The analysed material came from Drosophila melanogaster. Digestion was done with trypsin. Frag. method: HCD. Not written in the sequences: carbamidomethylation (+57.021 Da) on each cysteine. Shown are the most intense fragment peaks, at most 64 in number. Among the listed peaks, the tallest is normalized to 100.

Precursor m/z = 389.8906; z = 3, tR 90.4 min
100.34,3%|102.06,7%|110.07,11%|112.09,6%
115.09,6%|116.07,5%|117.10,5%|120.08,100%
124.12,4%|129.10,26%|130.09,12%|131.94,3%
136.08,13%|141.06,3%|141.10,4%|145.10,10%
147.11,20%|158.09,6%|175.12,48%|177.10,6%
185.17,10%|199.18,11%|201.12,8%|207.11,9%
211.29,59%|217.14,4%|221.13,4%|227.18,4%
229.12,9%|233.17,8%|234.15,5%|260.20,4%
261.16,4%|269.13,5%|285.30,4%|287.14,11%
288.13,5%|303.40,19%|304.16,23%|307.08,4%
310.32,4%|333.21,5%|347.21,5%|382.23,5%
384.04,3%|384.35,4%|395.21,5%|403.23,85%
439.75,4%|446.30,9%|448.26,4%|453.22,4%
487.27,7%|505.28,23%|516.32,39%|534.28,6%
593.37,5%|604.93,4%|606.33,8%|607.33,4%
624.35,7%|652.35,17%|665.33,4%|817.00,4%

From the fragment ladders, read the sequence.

Precursor record: m/z 389.8906 | charge 3+ | neutral mass 1166.650 Da.

Reading the y ions from the C-terminus, with water plus a proton (19.018) as the start:
y1 175.12: +156.10 = R
y2 304.16: +129.04 = E
y3 403.23: +99.07 = V
y4 516.32: +113.09 = L/I
Gap between the last y ion and the whole peptide (MH+): 651.34 = a gap (residues unknown)

In the b series, reading runs from the N-terminus and begins at a proton (1.007):
b? 347.21: +346.20 = a gap (residues unknown)
b? 448.26: +101.05 = T
b? 505.28: +57.02 = G
b? 652.35: +147.07 = F

Together the steps give {346.20}TGFLVER, with each open stretch written as its mass. Read L as L or I.

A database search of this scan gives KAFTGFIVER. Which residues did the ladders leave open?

346.20 Da is KAF, whose residues add up to 346.200.
The peptide's calculated mass is 1166.645 Da.

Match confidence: 99%
Matched peaks: 175.12 y(1), 304.16 y(2), 403.23 y(3), 516.32 y(4), 347.21 b(3), 448.26 b(4), 505.28 b(5), 652.35 b(6), 158.09 y(1)-NH3, 287.14 y(2)-NH3, 487.27 b(5)-H2O, 624.35 a(6), 201.12 internal-VE-CO, 229.12 internal-VE, 233.17 internal-FI-CO, 261.16 internal-FI, 453.22 internal-FTGF, 102.06 Imm-E, 112.09 Imm-R-NH3, 120.08 Imm-F